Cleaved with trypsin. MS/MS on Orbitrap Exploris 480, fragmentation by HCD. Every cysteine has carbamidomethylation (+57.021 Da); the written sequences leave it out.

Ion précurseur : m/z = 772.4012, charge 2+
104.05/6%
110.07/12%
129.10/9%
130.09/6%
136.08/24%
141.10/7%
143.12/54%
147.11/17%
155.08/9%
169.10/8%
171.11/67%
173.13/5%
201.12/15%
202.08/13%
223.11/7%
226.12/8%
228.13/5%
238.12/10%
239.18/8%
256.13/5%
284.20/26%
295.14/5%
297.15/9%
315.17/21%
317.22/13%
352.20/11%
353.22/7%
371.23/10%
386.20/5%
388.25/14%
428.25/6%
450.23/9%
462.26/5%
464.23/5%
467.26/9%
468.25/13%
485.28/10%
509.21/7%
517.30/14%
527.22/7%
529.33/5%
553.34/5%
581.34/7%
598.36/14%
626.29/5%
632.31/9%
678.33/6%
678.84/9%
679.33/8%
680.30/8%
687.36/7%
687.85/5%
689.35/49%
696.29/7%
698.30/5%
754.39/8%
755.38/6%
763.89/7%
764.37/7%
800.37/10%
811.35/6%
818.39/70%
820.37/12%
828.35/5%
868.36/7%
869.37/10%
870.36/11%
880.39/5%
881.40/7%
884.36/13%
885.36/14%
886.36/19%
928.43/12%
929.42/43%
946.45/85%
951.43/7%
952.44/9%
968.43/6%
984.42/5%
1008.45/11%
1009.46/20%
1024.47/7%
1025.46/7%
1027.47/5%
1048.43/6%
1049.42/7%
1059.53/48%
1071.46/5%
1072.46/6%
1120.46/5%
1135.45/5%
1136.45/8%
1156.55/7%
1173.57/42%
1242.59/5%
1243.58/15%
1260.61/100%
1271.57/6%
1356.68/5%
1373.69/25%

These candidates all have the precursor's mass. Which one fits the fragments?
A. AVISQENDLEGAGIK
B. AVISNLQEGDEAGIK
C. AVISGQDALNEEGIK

Answer B: AVISNLQEGDEAGIK. Totals of matched b and y ions: 11 for A, 16 for B and 11 for C.

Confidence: 99%
Fragment assignments:
ion	m/z
y1-H2O	129.10
y1-NH3	130.09
a2	143.12
y1	147.11
b2	171.11
int(IS-CO)	173.13
int(IS)	201.12
int(SN)	202.08
int(NL)	228.13
b3	284.20
int(ISN-H2O)	297.15
int(ISN)	315.17
y3	317.22
b4-H2O	353.22
b4	371.23
y4	388.25
int(ISNL)	428.25
b5-H2O	467.26
b5-NH3	468.25
b5	485.28
y5	517.30
y13-NH3^2	678.84
y7	689.35
precursor-NH3^2	763.89
y8	818.39
y9-H2O	928.43
y9-NH3	929.42
y9	946.45
y10	1059.53
b11	1156.55
y11	1173.57
y12-H2O	1242.59
y12-NH3	1243.58
y12	1260.61
y13	1373.69